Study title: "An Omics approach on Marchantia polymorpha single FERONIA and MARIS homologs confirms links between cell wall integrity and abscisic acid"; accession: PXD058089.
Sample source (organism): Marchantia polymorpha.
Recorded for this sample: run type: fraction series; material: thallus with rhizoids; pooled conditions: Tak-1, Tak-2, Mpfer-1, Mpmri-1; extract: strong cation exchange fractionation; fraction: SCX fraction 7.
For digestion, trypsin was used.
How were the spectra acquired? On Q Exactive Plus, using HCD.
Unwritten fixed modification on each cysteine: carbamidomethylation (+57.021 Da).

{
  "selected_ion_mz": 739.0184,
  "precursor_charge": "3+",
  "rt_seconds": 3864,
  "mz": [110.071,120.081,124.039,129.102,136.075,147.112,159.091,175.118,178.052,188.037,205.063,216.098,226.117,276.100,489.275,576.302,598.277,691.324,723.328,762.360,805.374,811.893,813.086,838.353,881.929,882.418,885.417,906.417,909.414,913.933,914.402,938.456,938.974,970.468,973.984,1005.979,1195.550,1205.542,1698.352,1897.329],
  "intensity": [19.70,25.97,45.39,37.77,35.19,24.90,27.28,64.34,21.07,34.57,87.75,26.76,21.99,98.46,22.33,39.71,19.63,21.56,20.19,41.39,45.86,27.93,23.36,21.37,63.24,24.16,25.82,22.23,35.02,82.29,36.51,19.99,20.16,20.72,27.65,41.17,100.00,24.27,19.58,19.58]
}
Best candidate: GM[Oxidation]ALGM[Oxidation]VSQLPEKDETSFSR 90%
Mods: oxidation on M2 and oxidation on M6; Chemical formula: C92H151N25O34S2; Calculated mass: 2214.0297 Da; Precursor mass error: +1.7 ppm; Matched intensity: 52%; Measured neutral mass: 2214.033 Da; Order taken from the database: G1-M2, S8-L10, P11-S19
Ions assigned: imm. F 120.081, y(1) 175.118, b(2) 205.063, SQ internal 216.098, b(3) 276.100, y(10) 2+ 598.277, y(13) 2+ 762.360, y(14) 2+ 811.893, y(16)-CH4SO 2+ 881.929, y(15) 2+ 885.417, y(16) 2+ 913.933, y(17) 2+ 970.468, y(18)-CH4SO 2+ 973.984, y(18) 2+ 1005.979, y(10) 1195.550